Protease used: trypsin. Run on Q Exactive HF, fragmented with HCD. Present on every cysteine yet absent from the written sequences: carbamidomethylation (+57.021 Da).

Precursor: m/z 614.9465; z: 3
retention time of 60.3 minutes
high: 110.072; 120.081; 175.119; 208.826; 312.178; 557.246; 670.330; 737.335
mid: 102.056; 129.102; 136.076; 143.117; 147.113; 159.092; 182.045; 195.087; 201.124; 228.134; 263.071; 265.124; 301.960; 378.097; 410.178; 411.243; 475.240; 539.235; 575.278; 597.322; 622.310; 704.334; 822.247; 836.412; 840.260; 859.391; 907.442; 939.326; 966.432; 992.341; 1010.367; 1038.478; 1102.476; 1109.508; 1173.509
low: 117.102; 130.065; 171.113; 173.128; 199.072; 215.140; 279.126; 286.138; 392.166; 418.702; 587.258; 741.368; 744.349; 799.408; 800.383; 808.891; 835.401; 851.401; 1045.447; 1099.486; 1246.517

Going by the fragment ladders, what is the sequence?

The precursor m/z of 614.9465 at charge 3+ translates to a neutral mass of 1841.818 Da.

y series from the C-terminal end, starting value H2O + H+ (19.018):
y1 175.119: +156.101 = R
y2 312.178: +137.059 = H
y3 411.243: +99.065 = V
y4 597.322: +186.079 = W
y6 859.391: +262.069 = a gap that fits D + M(+15.99), or M + M (order open)
y8 1045.447: +186.056 = a gap that fits A + D, or E + G (order open)
y9 1102.476: +57.029 = G
y10 1173.509: +71.033 = A
Mass difference, last y ion to MH+: 669.32 = unidentified residues

b series, read from the N-terminus, starting from a proton (1.007):
b2 195.087: +194.080 = a gap that fits G + H (order open)
b4 410.178: +215.091 = a gap that fits N + T, or Q + S (order open)
b5 557.246: +147.068 = F
b6 670.330: +113.084 = L/I
b7 741.368: +71.038 = A
b? 1099.486: +358.118 = unidentified residues
b? 1246.517: +147.031 = M(+15.99)

Between the cleavages of b 1099.486 and y 859.391, by the precursor mass: 115.04 = D

The steps fix {194.080}{215.091}FLAG{186.056}DM[Oxidation]WVHR, where a mass stands for residues that they leave open. Each L may be isoleucine.

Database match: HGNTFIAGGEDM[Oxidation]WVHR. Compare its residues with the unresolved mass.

194.080 Da is HG, whose residues add up to 194.080.
215.091 Da is NT, whose residues add up to 215.091.
186.056 Da is GE, whose residues add up to 186.064.
Calculated mass 1841.827 Da; observed 1841.818 Da.

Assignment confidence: fairly confident, 90%
Matched peaks:
m/z 175.119: y1
m/z 312.178: y2
m/z 411.243: y3
m/z 597.322: y4
m/z 859.391: y6
m/z 1045.447: y8
m/z 1102.476: y9
m/z 1173.509: y10
m/z 587.258: y10++
m/z 195.087: b2
m/z 410.178: b4
m/z 557.246: b5
m/z 279.126: b5++
m/z 670.330: b6
m/z 741.368: b7
m/z 1099.486: b11
m/z 1246.517: b12
m/z 1038.478: y9-CH4SO
m/z 1109.508: y10-CH4SO
m/z 392.166: b4-H2O
m/z 539.235: b5-H2O
m/z 966.432: b10-H2O
m/z 263.071: int. DM[Oxidation]
m/z 102.056: E immonium
m/z 110.072: H immonium
m/z 120.081: F immonium
m/z 159.092: W immonium